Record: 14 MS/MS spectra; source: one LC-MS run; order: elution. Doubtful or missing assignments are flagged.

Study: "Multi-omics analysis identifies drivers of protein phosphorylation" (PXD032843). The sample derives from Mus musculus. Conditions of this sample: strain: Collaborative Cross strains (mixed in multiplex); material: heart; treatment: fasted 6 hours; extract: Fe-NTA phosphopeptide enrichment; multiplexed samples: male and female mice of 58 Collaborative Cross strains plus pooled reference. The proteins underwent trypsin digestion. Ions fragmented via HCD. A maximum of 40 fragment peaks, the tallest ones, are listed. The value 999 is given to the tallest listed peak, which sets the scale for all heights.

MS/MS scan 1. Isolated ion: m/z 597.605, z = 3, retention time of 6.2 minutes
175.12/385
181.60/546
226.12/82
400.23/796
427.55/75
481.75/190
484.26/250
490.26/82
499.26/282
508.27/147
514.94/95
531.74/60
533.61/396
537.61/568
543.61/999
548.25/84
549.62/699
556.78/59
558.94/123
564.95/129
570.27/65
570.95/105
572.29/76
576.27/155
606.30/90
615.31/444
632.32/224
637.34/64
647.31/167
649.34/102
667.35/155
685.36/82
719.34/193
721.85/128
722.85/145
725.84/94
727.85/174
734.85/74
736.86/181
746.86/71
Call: (+304.21)-M(+15.99)EDS(+79.97)SRPSTPQR, 0.40 or (+304.21)-M(+15.99)EDSS(+79.97)RPSTPQR, 0.30 or (+304.21)-M(+15.99)EDSSRPST(+79.97)PQR, 0.15
Taxon: Mus musculus
Neutral mass: 1789.793 Da
Annotated peaks (top candidate): 400.23 (y3), 175.12 (y1), 499.26 (y9-H3PO4++), 484.26 (y4-NH3), 632.32 (b3-CH4SO), 647.31 (b9-H3PO4++), 576.27 (parent-CH4SO+++), 667.35 (y6-H2O), 564.95 (parent-H3PO4+++), 548.25 (y9++), 685.36 (y6), 556.78 (y10-H3PO4++)

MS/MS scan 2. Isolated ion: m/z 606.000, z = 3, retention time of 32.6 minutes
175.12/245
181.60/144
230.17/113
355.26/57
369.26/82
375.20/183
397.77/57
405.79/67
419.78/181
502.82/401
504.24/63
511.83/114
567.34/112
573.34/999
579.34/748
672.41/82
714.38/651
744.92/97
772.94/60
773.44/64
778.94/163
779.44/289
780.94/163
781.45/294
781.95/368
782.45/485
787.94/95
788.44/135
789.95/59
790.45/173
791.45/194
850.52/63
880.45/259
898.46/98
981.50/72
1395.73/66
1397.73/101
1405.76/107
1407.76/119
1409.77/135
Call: (+304.21)-K(+304.21)TPS(+79.97)PIEAER, 0.98
Modifications: a TMTpro tag on the N-terminus, a TMTpro tag on K1 and phosphorylation on S4
Taxon: Mus musculus
Neutral mass: 1814.978 Da
Residues whose order the peaks leave open: P3-S4, P5-I6, A8-E9
Annotated peaks: 573.34 (parent-H3PO4+++), 714.38 (y6), 502.82 (b4-H3PO4++), 880.45 (y8-H3PO4), 175.12 (y1), 375.20 (y3), 419.78 (b2++), 369.26 (b1++), 672.41 (b7-H3PO4++), 981.50 (y9-H3PO4), 504.24 (y4)

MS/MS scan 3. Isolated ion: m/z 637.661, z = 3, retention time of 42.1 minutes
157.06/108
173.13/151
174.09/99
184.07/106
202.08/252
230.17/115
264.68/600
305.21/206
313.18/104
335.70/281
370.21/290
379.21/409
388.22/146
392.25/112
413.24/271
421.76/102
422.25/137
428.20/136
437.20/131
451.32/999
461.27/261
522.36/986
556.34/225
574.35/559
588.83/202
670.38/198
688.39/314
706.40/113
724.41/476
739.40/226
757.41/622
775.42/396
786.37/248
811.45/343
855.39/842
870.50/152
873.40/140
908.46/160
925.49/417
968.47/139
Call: (+304.21)-SS(+79.97)LNSINSSDAK(+304.21), 0.98
Modifications: a TMTpro tag on the N-terminus, phosphorylation on S2 and a TMTpro tag on K12
Taxon: Mus musculus
Neutral mass: 1909.961 Da
Residues whose order the peaks leave open: S2-N4, S9-D10
Annotated peaks: 451.32 (y1), 522.36 (y2), 855.39 (b5-H2O), 574.35 (b3-H3PO4), 724.41 (y4), 925.49 (y6), 775.42 (b5-H3PO4), 811.45 (y5), 688.39 (b4-H3PO4), 461.27 (b2-H3PO4), 202.08 (int(NS)), 786.37 (b4), 305.21 (tag ion), 908.46 (y6-NH3), 873.40 (b5), 968.47 (b6-H2O), 706.40 (y4-H2O), 392.25 (b1), 184.07 (int(NS-H2O)), 174.09 (int(NS-CO))

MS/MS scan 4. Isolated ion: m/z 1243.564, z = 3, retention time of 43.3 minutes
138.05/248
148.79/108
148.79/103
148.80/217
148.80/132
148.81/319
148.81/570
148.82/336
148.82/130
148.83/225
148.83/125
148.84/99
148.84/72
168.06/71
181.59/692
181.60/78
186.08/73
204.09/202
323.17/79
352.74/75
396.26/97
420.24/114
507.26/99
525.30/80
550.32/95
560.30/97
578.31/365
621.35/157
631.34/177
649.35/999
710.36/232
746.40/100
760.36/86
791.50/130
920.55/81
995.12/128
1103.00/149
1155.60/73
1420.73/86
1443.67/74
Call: (+304.21)-DGTAPPPQSPSSPGSGQDEDWS(+79.97)DEESPRK(+304.21), 0.80 or (+304.21)-DGTAPPPQSPSSPGS(+79.97)GQDEDWSDEESPRK(+304.21), 0.05
Taxon: Mus musculus
Neutral mass: 3727.670 Da
Annotated peaks (top candidate): 649.35 (b4), 578.31 (b3), 710.36 (y9-H3PO4++), 631.34 (b4-H2O), 621.35 (a4), 1103.00 (y17-H3PO4++), 791.50 (y4), 420.24 (b1), 746.40 (b5), 507.26 (int(PPPQS)), 560.30 (b3-H2O), 396.26 (y4++), 550.32 (a3), 920.55 (y5), 525.30 (y6++), 323.17 (int(PPQ)), 352.74 (y3++), 1155.60 (b9)

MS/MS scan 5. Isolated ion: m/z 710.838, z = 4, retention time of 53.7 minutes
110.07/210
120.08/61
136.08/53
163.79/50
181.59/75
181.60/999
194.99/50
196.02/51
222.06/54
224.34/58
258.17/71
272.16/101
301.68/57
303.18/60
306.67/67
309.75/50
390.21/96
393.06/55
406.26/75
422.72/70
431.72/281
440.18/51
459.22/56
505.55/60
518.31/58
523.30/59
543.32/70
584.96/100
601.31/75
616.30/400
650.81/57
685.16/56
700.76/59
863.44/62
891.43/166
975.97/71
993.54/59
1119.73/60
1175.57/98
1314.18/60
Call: (+304.21)-THS(+79.97)YSPLETQHGAGVFQPESAGR, 0.65 or (+304.21)-THSYS(+79.97)PLETQHGAGVFQPESAGR, 0.25
Taxon: Mus musculus
Neutral mass: 2839.323 Da
Annotated peaks (top candidate): 616.30 (y6), 431.72 (b5-H3PO4++), 110.07 (immonium H), 891.43 (y8), 272.16 (b2++), 1175.57 (y12), 390.21 (y4), 601.31 (b8-H3PO4++), 406.26 (b1), 975.97 (y19-NH3++), 543.32 (b2), 306.67 (b3-H3PO4++), 120.08 (immonium F), 303.18 (y3), 136.08 (immonium Y)

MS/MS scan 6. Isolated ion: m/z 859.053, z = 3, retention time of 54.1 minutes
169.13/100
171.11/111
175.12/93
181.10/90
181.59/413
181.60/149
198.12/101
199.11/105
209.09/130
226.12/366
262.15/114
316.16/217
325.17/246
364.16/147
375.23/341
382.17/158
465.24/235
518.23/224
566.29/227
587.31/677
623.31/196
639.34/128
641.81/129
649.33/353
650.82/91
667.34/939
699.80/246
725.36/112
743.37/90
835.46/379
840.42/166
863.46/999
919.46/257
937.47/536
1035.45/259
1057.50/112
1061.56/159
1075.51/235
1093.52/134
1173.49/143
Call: (+304.21)-C(+57.02)TTPVPTPQSS(+79.97)PPSS(+79.97)PDLSR, 0.70 or (+304.21)-C(+57.02)TTPVPTPQSS(+79.97)PPS(+79.97)SPDLSR, 0.15 or (+304.21)-C(+57.02)TTPVPTPQS(+79.97)SPPSS(+79.97)PDLSR, 0.10
Taxon: Mus musculus
Neutral mass: 2574.137 Da
Annotated peaks (top candidate): 863.46 (b5), 667.34 (b3), 587.31 (y5), 937.47 (y9-H3PO4), 835.46 (a5), 226.12 (int(PQ)), 649.33 (b3-H2O), 375.23 (y3), 1035.45 (y9), 465.24 (b1), 566.29 (b2), 518.23 (y9++), 840.42 (y8-H3PO4), 1061.56 (b7), 639.34 (a3), 262.15 (y2), 171.11 (int(TP-CO)), 199.11 (int(TP)), 198.12 (int(PQ-CO)), 175.12 (y1), 743.37 (y7-H3PO4), 181.10 (int(TP-H2O))

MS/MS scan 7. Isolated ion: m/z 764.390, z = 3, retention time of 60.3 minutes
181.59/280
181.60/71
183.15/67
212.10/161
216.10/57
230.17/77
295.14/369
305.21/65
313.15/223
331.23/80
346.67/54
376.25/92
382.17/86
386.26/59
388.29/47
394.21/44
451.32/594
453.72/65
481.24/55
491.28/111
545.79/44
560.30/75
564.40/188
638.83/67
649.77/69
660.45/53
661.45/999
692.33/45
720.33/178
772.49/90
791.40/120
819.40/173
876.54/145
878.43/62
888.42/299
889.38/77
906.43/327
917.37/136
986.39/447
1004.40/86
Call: (+304.21)-ADS(+79.97)C(+57.02)VSPNTVSQPLK(+304.21), 0.99
Modifications: a TMTpro tag on the N-terminus, phosphorylation on S3, carbamidomethylation on C4 and a TMTpro tag on K15
Taxon: Mus musculus
Neutral mass: 2290.148 Da
Residues whose order the peaks leave open: S3-V5, P7-V10, S11-Q12
Annotated peaks: 661.45 (y3), 451.32 (y1), 986.39 (b6-H2O), 295.14 (int(PNT-H2O)), 906.43 (b6-H3PO4), 313.15 (int(PNT)), 564.40 (y2), 720.33 (b4-H3PO4), 819.40 (b5-H3PO4), 212.10 (int(PN)), 876.54 (y5), 917.37 (b5), 491.28 (b2), 376.25 (b1), 772.49 (y4-NH3), 1004.40 (b6), 331.23 (y3++), 889.38 (a5), 560.30 (b3-H3PO4), 305.21 (tag ion), 216.10 (int(NT))

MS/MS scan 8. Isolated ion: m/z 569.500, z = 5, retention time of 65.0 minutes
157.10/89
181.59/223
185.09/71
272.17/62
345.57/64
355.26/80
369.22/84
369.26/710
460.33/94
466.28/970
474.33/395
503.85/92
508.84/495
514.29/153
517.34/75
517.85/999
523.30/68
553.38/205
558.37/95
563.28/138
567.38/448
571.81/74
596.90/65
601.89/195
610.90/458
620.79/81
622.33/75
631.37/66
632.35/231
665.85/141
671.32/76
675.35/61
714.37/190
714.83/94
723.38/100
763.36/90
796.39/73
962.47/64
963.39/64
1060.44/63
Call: (+304.21)-K(+304.21)PLSVSPSTDGLRS(+79.97)PS(+79.97)PPPR, 0.98
Modifications: a TMTpro tag on the N-terminus, a TMTpro tag on K1, phosphorylation on S14 and phosphorylation on S16
Neutral mass: 2842.464 Da
Residues whose order the peaks leave open: P2-L3, P7-S16, P19-R20
Annotated peaks: 517.85 (b4++), 466.28 (y4), 369.26 (b1++), 508.84 (b4-H2O++), 610.90 (b6++), 567.38 (b5++), 474.33 (b3++), 632.35 (y6-H3PO4), 601.89 (b6-H2O++), 563.28 (y10-H3PO4++), 558.37 (b5-H2O++), 714.83 (y13-H3PO4++), 763.36 (y14-H3PO4++), 157.10 (int(SP-CO)), 369.22 (y3), 620.79 (y11-H3PO4++), 671.32 (y12-H3PO4++), 185.09 (int(SP)), 272.17 (y2)

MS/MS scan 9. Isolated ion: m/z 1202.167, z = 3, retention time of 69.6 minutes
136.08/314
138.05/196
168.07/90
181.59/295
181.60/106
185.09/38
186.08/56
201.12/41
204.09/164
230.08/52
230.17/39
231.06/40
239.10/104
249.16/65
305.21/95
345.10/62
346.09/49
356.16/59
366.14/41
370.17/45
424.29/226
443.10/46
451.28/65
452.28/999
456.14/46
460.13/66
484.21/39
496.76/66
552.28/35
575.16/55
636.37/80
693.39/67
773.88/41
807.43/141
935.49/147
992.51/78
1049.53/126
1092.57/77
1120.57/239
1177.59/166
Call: (+304.21)-FPSGNQGGAGPSQGSGGGTGGS(+79.97)VYTEDNDDDLYG, 0.30 or (+304.21)-FPSGNQGGAGPSQGS(+79.97)GGGTGGSVYTEDNDDDLYG, 0.15 or (+304.21)-FPSGNQGGAGPSQGSGGGTGGSVYT(+79.97)EDNDDDLYG, 0.15 or (+304.21)-FPSGNQGGAGPSQGSGGGT(+79.97)GGSVYTEDNDDDLYG, 0.15
Neutral mass: 3603.479 Da
Annotated peaks (top candidate): 452.28 (b1), 136.08 (immonium Y), 1120.57 (b9), 424.29 (a1), 1177.59 (b10), 935.49 (b6), 807.43 (b5), 1049.53 (b8), 239.10 (y2), 305.21 (tag ion), 636.37 (b3), 992.51 (b7), 1092.57 (a9), 693.39 (b4), 460.13 (int(DNDD)), 345.10 (int(DND)), 356.16 (int(PSGN)), 230.08 (int(DN)), 346.09 (int(DDD)), 370.17 (int(GPSQ)), 231.06 (int(DD)), 484.21 (int(PSGNQ)), 185.09 (int(PS))

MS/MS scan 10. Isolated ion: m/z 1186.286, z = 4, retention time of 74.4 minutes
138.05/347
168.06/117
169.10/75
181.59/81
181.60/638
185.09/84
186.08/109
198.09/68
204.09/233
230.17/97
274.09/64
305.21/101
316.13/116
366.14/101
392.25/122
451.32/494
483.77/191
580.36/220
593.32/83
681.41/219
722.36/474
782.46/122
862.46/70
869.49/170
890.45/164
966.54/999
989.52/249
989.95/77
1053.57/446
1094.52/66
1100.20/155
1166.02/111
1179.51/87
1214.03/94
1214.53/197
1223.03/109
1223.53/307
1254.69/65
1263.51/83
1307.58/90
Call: (+304.21)-SSNEPAVFS(+79.97)EDDEERESYSPAM(+15.99)TSVSEQSLSPSTTEK(+304.21), 0.65 or (+304.21)-SSNEPAVFSEDDEERESYS(+79.97)PAM(+15.99)TSVSEQSLSPSTTEK(+304.21), 0.10 or (+304.21)-SSNEPAVFSEDDEERES(+79.97)YSPAM(+15.99)TSVSEQSLSPSTTEK(+304.21), 0.10
Taxon: Mus musculus
Neutral mass: 4741.115 Da
Annotated peaks (top candidate): 966.54 (y6), 451.32 (y1), 722.36 (b4), 1053.57 (y7), 1223.53 (b19-H3PO4++ isotope), 989.52 (b7), 580.36 (y2), 681.41 (y3), 483.77 (y6++), 869.49 (y5), 890.45 (b6), 392.25 (b1), 782.46 (y4), 316.13 (int(PAM(+15.99))), 1223.03 (b19-H3PO4++), 305.21 (tag ion), 1179.51 (b18-H3PO4++), 185.09 (int(SP)), 1263.51 (b19-NH3++), 593.32 (b3), 989.95 (b15-H3PO4++), 169.10 (int(PA)), 862.46 (a6)

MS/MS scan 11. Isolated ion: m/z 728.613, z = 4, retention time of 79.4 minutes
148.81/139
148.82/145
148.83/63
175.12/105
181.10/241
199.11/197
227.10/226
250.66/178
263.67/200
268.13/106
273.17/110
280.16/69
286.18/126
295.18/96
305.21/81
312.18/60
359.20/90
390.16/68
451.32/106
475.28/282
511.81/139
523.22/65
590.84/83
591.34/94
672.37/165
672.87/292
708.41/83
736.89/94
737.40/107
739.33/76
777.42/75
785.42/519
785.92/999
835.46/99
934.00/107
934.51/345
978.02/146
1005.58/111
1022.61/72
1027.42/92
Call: (+304.21)-TS(+79.97)PC(+57.02)QSPTVPEYSAPSLPIRPSR, 0.80 or (+304.21)-T(+79.97)SPC(+57.02)QSPTVPEYSAPSLPIRPSR, 0.10
Taxon: Mus musculus
Neutral mass: 2910.423 Da
Annotated peaks (top candidate): 785.42 (y14++), 475.28 (b2-H3PO4), 672.37 (y12++), 511.81 (y9++), 1005.58 (y9-NH3), 737.40 (y13++ isotope), 934.00 (y17++), 175.12 (y1), 591.34 (y11++ isotope), 736.89 (y13++), 1027.42 (b6-H2O), 359.20 (y3), 708.41 (y6-NH3), 590.84 (y11++), 305.21 (tag ion), 1022.61 (y9), 390.16 (int(PEY))

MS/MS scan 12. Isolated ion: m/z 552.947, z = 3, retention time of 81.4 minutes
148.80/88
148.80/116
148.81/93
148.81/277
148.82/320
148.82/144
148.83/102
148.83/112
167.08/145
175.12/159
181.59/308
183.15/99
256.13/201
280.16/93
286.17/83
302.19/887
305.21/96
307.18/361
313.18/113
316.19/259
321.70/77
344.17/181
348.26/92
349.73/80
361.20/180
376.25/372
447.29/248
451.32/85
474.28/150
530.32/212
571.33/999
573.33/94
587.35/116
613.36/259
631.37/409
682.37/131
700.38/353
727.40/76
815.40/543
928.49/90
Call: (+304.21)-AAT(+79.97)TLDEPIWR, 0.80 or (+304.21)-AATT(+79.97)LDEPIWR, 0.15
Taxon: Mus musculus
Neutral mass: 1655.819 Da
Annotated peaks (top candidate): 571.33 (y4), 815.40 (y6), 631.37 (b4-H3PO4), 376.25 (b1), 700.38 (y5), 447.29 (b2), 530.32 (b3-H3PO4), 344.17 (y2-NH3), 361.20 (y2), 175.12 (y1), 474.28 (y3), 682.37 (y5-H2O), 305.21 (tag ion), 348.26 (a1), 928.49 (y7), 286.17 (y4++)

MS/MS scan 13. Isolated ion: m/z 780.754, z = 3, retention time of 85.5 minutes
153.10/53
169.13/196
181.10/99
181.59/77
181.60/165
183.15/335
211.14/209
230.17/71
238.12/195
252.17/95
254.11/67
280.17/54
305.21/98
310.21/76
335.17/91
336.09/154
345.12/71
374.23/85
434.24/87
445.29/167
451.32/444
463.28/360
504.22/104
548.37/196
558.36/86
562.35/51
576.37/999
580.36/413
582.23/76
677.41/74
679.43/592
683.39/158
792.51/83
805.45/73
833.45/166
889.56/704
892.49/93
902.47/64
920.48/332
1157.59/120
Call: (+304.21)-GTIPC(+57.02)SPGT(+79.97)PVPIVEK(+304.21), 0.95
Modifications: a TMTpro tag on the N-terminus, carbamidomethylation on C5, phosphorylation on T9 and a TMTpro tag on K16
Taxon: Mus musculus
Neutral mass: 2339.240 Da
Residues whose order the peaks leave open: G1-T2, P4-C5, P7-V11
Annotated peaks: 576.37 (b3), 889.56 (y5), 679.43 (y3), 451.32 (y1), 580.36 (y2), 463.28 (b2), 183.15 (int(IP-CO)), 920.48 (b6), 211.14 (int(IP)), 548.37 (a3), 445.29 (y5++), 833.45 (b5), 336.09 (int(PGT(+79.97))), 1157.59 (b9-H3PO4), 305.21 (tag ion), 892.49 (a6), 558.36 (b3-H2O), 792.51 (y4), 310.21 (int(VPI)), 805.45 (a5), 345.12 (int(PC(+57.02)S)), 902.47 (b6-H2O), 562.35 (y2-H2O)

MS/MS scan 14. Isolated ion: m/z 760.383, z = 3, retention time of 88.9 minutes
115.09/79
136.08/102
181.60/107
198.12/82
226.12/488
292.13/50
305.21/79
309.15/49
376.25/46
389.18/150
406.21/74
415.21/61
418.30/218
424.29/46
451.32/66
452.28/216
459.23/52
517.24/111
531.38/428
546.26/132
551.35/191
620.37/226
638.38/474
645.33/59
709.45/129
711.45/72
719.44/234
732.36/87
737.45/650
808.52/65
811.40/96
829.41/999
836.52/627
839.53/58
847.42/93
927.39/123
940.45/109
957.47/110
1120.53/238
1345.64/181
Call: (+304.21)-FVSVVPQYQPSVSS(+79.97)AGSR, 0.50 or (+304.21)-FVSVVPQYQPSVSSAGS(+79.97)R, 0.45 or (+304.21)-FVSVVPQYQPSVS(+79.97)SAGSR, 0.05
Taxon: Mus musculus
Neutral mass: 2278.127 Da
Annotated peaks (top candidate): 829.41 (y9-H3PO4), 737.45 (b4), 836.52 (b5), 226.12 (int(PQ)), 638.38 (b3), 1120.53 (y11-H3PO4), 719.44 (b4-H2O), 620.37 (b3-H2O), 452.28 (b1), 551.35 (b2), 1345.64 (y13-H3PO4), 389.18 (int(PQY)), 546.26 (y6-H3PO4), 709.45 (a4), 927.39 (y9), 517.24 (int(PQYQ)), 957.47 (y10-H3PO4), 136.08 (immonium Y), 732.36 (y8-H3PO4), 198.12 (int(PQ-CO)), 305.21 (tag ion), 808.52 (a5), 415.21 (y9-H3PO4++), 645.33 (y7-H3PO4), 459.23 (y5-H3PO4), 292.13 (int(QY)), 424.29 (a1)